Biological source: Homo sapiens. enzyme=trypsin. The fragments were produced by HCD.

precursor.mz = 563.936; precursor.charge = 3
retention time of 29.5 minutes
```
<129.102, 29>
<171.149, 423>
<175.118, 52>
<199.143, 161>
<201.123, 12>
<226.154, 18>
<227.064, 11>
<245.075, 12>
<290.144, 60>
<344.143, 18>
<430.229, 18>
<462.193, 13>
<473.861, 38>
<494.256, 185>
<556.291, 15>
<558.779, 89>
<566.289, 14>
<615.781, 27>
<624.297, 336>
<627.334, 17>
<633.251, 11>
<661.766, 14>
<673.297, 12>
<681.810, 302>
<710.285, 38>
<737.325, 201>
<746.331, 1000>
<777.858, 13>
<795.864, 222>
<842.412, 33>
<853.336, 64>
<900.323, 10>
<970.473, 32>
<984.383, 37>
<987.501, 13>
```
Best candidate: VVEDMEGASQANQRR
Probability correct: 0.99
Calculated monoisotopic mass: 1688.7900 Da
Intensity explained: 90%
Bonds covered: 8 of 14
From protein: WD and tetratricopeptide repeats protein 1 (WDTC1, Q8N5D0)
Position in protein: 620-634
Taxon: Homo sapiens
Neutral mass: 1688.786 Da
Order not fixed by the main ion series: G7-A8, S9-R14
Marked peaks:
y13²⁺ 746.331
a2 171.149
y11²⁺ 624.297
y12²⁺ 681.810
y14²⁺ 795.864
y13-H2O²⁺ 737.325
y9²⁺ 494.256
b2 199.143
y10²⁺ 558.779
y1 175.118
y7-NH3 842.412
y9-NH3 970.473
y11-NH3²⁺ 615.781
int. VED 344.143
y7²⁺ 430.229
y5-NH3 627.334
y4-NH3 556.291
y9 987.501
int. ED 245.075
y12-NH3²⁺ 673.297
int. ED-H2O 227.064